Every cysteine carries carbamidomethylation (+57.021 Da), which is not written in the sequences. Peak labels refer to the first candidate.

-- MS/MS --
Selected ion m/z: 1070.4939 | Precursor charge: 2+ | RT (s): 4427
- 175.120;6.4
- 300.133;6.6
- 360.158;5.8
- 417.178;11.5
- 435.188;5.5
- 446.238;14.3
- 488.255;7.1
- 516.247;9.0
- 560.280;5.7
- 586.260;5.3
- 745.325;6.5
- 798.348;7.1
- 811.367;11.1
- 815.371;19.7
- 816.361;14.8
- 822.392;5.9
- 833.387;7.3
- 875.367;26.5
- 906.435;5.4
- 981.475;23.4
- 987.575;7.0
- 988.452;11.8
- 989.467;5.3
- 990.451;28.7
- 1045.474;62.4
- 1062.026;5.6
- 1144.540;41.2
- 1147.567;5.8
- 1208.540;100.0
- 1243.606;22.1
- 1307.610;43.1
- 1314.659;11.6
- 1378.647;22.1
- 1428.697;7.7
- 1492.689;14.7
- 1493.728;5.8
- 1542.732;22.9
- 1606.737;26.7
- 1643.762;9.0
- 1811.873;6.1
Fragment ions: 1208.540: y11, 1045.474: y10, 1307.610: y12, 1144.540: y11-64, 1606.737: y15, 875.367: y8, 981.475: y10-64, 1542.732: y15-64, 1243.606: y12-64, 1378.647: y13, 815.371: b8-18, 816.361: b8-17, 1492.689: y14, 446.238: y4, 988.452: y9, 417.178: b4-18, 811.367: y8-64, 516.247: b5-18, 1428.697: y14-64, 833.387: b8, 300.133: internal NNA, 745.325: b7-17, 175.120: y1, 360.158: b3-18, 560.280: y5, 435.188: b4
Matches:
  ETFGVNNAVYGID[Dehydrated]AM[Oxidation]NPSSR	0.90
Elemental formula: C91H138N26O32S | Mass error: +1.9 ppm | Share of listed intensity explained: 83% | Bonds covered: 12 of 19 | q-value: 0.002 | Species: Homo sapiens | Precursor neutral mass: 2138.973 Da | Order not fixed by the main ion series: E1-G4, D13-M15, P17-S19

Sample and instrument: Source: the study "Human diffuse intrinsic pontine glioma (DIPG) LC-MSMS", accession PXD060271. Organism(s): Homo sapiens. The proteins underwent trypsin digestion. Mass spectrometer Q Exactive HF, fragmentation HCD.